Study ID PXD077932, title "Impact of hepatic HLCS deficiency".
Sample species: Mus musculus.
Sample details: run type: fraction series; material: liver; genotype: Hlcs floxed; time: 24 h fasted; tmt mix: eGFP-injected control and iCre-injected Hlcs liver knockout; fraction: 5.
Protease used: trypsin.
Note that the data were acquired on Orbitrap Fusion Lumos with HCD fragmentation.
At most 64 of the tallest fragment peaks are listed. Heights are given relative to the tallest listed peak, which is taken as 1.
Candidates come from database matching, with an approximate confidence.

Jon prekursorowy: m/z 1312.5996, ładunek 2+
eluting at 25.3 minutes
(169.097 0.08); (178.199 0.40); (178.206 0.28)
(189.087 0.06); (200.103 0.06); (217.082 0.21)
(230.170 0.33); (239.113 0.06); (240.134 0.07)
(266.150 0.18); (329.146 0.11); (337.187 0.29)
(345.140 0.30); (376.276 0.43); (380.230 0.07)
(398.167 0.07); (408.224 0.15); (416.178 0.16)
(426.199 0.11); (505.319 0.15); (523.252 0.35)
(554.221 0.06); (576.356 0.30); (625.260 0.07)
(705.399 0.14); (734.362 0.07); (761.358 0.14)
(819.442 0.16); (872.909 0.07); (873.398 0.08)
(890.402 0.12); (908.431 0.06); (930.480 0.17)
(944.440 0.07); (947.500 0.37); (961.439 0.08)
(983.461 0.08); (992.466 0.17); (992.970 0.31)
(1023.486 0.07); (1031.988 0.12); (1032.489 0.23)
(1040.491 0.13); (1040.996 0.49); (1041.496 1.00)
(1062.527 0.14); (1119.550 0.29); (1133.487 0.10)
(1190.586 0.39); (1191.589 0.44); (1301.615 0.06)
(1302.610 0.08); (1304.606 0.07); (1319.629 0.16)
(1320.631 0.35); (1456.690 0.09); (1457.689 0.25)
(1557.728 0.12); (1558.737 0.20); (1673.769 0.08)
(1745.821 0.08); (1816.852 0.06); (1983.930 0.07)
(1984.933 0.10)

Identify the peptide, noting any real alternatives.
SEQAEPPAAADTHEAGDQNEAEK[+229.1629]
Reliability: confident

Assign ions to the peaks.
  189.087 a2
  217.082 b2
  230.170 tag ion
  240.134 int PAA
  266.150 int PPA
  329.146 int EQA
  337.187 int PPAA
  345.140 b3
  376.276 y1
  398.167 b4-H2O
  408.224 int PPAAA
  416.178 b4
  426.199 int QAEP
  505.319 y2
  523.252 int PPAAAD
  576.356 y3
  705.399 y4
  819.442 y5
  930.480 y6-NH3
  947.500 y6
  983.461 y17-NH3++
  1031.988 y18-NH3++
  1032.489 y18-NH3++ isotope
  1040.491 y18++
  1062.527 y7
  1119.550 y8
  1190.586 y9
  1191.589 y9 isotope
  1301.615 y10-H2O
  1302.610 y10-NH3
  1319.629 y10
  1456.690 y11
  1557.728 y12
  1558.737 y12 isotope

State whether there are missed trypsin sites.
Zero missed sites.

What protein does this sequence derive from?
Na(+)/H(+) exchange regulatory cofactor NHE-RF1 (Nherf1, P70441), residues 117 to 139; number of other genes with the same peptide: 1.

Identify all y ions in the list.
y1, y2, y3, y4, y5, y6, y7, y8, y9, y10, y11, y12 and y18.

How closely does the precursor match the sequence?
The m/z should be 1312.5991 in theory, so the error is +0.4 ppm.